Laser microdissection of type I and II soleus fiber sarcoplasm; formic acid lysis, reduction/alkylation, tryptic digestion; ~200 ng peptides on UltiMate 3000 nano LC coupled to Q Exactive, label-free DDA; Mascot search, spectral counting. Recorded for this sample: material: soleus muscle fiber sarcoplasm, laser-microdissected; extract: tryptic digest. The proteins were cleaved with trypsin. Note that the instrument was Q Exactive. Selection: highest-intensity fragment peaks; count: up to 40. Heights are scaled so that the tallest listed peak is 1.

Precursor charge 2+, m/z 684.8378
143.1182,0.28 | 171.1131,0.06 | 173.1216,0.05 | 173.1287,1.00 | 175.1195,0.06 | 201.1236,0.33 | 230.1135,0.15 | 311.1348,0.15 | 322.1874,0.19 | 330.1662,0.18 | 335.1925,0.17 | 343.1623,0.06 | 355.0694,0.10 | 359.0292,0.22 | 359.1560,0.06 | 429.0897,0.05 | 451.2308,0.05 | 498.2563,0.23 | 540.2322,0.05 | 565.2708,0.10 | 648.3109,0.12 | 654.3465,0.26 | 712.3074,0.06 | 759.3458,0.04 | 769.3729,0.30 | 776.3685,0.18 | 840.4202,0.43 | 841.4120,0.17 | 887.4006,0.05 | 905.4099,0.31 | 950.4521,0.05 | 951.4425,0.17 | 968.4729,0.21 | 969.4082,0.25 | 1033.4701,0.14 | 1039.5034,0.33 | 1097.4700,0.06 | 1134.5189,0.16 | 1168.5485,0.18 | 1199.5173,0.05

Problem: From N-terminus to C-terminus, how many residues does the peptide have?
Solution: It contains 12 residues.

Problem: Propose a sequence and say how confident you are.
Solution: SLEAQADK[Formyl]YSTK
Match confidence: good, 90%

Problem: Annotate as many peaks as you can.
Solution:
173.1287	a2
1039.5034	y9
201.1236	b2
769.3729	y6
654.3465	y5
498.2563	y4
968.4729	y8
330.1662	b3
1168.5485	y10
951.4425	y8-17
335.1925	y3
343.1623	int(ADK[Formyl])
950.4521	y8-18